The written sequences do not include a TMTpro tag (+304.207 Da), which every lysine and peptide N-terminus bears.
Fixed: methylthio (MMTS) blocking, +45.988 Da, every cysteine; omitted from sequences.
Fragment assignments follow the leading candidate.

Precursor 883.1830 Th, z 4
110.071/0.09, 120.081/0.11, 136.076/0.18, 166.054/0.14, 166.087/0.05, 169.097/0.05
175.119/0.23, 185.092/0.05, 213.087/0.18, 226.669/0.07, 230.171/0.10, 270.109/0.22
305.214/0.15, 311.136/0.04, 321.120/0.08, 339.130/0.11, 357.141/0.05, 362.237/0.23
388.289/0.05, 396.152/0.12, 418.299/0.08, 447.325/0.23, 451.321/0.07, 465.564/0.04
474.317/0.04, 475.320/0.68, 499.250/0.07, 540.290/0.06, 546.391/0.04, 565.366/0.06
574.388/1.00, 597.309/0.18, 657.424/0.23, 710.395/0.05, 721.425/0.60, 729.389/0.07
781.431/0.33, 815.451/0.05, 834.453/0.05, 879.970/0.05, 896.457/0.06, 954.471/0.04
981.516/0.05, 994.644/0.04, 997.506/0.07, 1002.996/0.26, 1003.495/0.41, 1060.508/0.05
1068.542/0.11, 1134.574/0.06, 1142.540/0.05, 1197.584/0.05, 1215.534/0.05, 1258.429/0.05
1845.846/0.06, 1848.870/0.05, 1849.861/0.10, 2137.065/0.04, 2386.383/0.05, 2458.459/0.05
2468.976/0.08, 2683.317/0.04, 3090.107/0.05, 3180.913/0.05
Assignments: 110.071 H immonium, 136.076 Y immonium, 175.119 y1, 185.092 internal-PD-CO, 213.087 internal-PD, 270.109 internal-PDG, 305.214 cleaved tag, 357.141 internal-PDGS, 362.237 b1, 447.325 a2, 475.320 b2, 540.290 y4, 546.391 a3, 574.388 b3, 597.309 y5, 657.424 b4-CH4SO, 710.395 y6, 721.425 b4, 781.431 y7, 815.451 y12²⁺, 879.970 y13²⁺, 896.457 y8, 954.471 y14²⁺, 997.506 y9, 1002.996 y15²⁺, 1003.495 y15²⁺ 13C, 1060.508 y16²⁺, 1068.542 y10, 1134.574 b9, 1197.584 y11
Match: GIVM[+15.9949]PDGSGIYDPCEKEATDAIGHLDR (99%)
Monoisotopic mass: 3528.7184 Da | Mass error: -4.4 ppm | Backbone bonds with an ion: 19 of 26 | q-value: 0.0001 | Organism: Homo sapiens | Specificity: one end was not made by the enzyme | Order not fixed by the main ion series: P5-G9, I10-Y11, H24-D26

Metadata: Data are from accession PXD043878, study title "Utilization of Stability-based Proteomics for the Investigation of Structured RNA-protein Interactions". The analysed material came from Homo sapiens. Conditions of this sample: strain: LNCaP; material: nuclear lysate. Digestion enzyme: trypsin. Note that the data were acquired on Orbitrap Exploris 480 with HCD fragmentation.